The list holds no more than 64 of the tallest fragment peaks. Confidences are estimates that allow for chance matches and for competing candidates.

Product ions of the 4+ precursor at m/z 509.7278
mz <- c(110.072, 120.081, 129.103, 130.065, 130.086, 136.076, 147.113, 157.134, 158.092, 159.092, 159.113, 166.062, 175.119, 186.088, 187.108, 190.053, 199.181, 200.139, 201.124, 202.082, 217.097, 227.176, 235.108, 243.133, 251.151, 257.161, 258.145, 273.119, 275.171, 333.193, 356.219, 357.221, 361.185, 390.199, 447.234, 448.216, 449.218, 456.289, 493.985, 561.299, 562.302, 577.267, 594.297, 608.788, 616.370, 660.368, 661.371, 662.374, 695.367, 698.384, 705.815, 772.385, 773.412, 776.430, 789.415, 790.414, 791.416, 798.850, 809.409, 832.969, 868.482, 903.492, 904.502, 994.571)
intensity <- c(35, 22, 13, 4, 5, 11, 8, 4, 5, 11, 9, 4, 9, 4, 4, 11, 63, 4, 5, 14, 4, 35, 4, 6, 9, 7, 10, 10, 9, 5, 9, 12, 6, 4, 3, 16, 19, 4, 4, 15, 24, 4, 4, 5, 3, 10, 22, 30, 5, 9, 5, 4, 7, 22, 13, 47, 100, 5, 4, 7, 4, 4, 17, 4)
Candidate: (ac)-M(ox)LHWGYDEHNGPAHWK
Probability: 90%
PTMs: acetylation on the N-terminus and oxidation on M1 | Molecular formula: C93H122N26O25S | Calculated monoisotopic mass: 2034.8795 Da | Intensity explained: 15% | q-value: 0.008 | From protein: Carbonic anhydrase (CA13, A0A1D5NX31) | Residues: 1-16 | Protein's organism: Gallus gallus | Neutral mass: 2034.882 Da
Interpreted peaks:
y1 147.11
y2 333.19
y6 695.37
y7 809.41
y12(2+) 705.82
y13(2+) 798.85
b1 190.05
y1-18 129.10
y1-17 130.09
Imm-H 110.07
Imm-Y 136.08
Imm-W 159.09

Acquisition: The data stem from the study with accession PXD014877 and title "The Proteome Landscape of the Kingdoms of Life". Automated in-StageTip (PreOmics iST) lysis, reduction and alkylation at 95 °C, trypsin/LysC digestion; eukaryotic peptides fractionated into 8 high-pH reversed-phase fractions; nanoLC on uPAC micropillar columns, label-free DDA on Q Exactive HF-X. The sample: organism: Gallus gallus; fraction: high-pH fraction 7. Proteolysis: trypsin. Fragmented using HCD.